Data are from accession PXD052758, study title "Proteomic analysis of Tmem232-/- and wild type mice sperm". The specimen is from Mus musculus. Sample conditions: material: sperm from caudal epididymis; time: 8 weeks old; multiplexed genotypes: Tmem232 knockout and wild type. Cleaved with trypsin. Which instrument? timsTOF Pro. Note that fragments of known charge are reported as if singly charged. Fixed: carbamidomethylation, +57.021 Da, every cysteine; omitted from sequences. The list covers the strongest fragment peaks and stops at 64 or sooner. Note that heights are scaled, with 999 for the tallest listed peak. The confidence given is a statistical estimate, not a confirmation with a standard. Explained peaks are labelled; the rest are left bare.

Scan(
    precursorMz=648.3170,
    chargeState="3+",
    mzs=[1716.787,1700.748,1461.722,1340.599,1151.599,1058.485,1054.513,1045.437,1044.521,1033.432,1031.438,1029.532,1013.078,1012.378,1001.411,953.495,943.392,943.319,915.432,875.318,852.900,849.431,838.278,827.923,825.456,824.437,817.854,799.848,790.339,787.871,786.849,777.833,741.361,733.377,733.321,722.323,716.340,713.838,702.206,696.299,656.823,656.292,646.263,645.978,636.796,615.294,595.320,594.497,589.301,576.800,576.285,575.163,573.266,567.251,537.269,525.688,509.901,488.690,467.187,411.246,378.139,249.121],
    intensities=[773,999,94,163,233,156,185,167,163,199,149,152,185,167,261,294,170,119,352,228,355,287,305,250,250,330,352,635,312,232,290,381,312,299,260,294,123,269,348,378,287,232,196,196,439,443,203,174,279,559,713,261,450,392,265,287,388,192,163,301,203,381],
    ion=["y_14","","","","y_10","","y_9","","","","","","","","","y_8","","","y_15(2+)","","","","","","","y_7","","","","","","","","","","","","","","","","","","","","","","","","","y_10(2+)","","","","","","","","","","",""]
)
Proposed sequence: LLQYNCPTEHVDLQGR (probable)
Modifications: only the fixed ones; Formula: C83H131N25O27S; Mass error: -3.9 ppm; Matched intensity: 16%; Backbone bonds with an ion: 6 of 15; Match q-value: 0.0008; Protein's organism: Mus musculus